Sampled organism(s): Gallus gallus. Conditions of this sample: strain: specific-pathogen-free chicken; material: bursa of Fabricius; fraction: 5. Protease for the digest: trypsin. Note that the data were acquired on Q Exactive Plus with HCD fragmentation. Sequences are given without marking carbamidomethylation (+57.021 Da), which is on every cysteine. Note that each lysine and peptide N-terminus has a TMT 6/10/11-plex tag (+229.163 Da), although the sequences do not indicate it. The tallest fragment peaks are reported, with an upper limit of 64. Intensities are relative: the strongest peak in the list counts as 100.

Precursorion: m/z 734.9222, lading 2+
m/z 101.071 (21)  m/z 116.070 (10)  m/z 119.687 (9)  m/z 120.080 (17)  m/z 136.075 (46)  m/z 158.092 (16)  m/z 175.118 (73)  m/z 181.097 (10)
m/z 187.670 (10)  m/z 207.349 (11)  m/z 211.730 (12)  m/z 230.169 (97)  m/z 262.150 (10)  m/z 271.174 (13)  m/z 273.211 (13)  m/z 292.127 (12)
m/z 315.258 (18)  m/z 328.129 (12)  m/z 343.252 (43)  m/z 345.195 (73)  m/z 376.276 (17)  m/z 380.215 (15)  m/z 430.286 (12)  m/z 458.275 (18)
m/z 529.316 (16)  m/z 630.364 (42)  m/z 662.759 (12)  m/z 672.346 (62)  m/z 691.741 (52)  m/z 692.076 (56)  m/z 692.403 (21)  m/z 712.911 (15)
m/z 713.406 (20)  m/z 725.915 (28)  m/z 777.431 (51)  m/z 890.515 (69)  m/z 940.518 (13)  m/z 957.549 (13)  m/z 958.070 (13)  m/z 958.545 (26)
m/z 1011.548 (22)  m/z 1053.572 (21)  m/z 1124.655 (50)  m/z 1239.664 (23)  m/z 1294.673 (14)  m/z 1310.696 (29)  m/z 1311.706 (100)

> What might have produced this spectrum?
DLATFLYQLR 0.99

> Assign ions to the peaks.
101.071 (Imm-Q), 120.080 (Imm-F), 136.075 (Imm-Y), 158.092 (y1-NH3), 175.118 (y1), 230.169 (whole tag), 271.174 (y2-NH3), 292.127 (int(YQ)), 345.195 (b1), 430.286 (a2), 458.275 (b2), 529.316 (b3), 630.364 (b4), 692.403 (y5), 725.915 (p-H2O++), 777.431 (b5), 890.515 (b6), 940.518 (y7), 1011.548 (y8), 1053.572 (b7), 1124.655 (y9)

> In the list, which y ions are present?
y1, y5, y7, y8 and y9.